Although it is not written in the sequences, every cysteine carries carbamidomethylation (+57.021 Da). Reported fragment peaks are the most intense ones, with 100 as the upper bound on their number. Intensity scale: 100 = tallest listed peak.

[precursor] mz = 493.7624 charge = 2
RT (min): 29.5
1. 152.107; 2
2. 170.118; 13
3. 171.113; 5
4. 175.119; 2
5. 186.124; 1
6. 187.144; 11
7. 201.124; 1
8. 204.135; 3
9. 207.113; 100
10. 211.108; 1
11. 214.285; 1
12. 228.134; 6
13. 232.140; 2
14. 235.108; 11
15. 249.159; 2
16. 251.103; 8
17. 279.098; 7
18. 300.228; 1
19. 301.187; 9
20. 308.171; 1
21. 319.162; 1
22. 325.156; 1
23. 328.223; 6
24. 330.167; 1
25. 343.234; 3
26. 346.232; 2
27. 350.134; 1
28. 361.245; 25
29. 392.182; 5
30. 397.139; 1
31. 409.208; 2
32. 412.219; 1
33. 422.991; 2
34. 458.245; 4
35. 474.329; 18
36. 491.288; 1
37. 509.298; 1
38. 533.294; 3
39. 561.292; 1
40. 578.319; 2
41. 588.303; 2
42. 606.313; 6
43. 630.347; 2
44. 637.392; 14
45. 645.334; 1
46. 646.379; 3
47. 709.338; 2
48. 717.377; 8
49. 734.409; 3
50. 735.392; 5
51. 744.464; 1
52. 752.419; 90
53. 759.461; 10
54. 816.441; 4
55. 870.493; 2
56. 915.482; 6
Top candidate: AYDYLK[hydroxyisobutyryl]K
Match confidence: moderate
Also possible: AYDYLKK[hydroxyisobutyryl], very weak
The peaks do not settle the modification site.
Labelled peaks under the best match: 207.113 = a_2, 235.108 = b_2, 251.103 = internal-YD-CO, 279.098 = internal-YD, 300.228 = internal-LK[hydroxyisobutyryl]-CO, 328.223 = internal-LK[hydroxyisobutyryl], 343.234 = y_2-H2O, 350.134 = b_3, 361.245 = y_2, 392.182 = internal-DYL, 458.245 = y_6++, 474.329 = y_3, 491.288 = internal-YLK[hydroxyisobutyryl], 606.313 = internal-DYLK[hydroxyisobutyryl], 637.392 = y_4, 734.409 = y_5-H2O, 735.392 = y_5-NH3, 752.419 = y_5, 915.482 = y_6

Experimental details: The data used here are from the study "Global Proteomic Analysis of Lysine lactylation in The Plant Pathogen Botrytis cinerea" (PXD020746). The sample: organism: Botrytis cinerea; strain: B05.10; material: mycelium; genotype: wild type; medium: YEPD; extract: anti-lactyllysine enriched tryptic peptides. Peptides were generated by digestion with trypsin. Fragmentation: HCD; instrument: Q Exactive HF.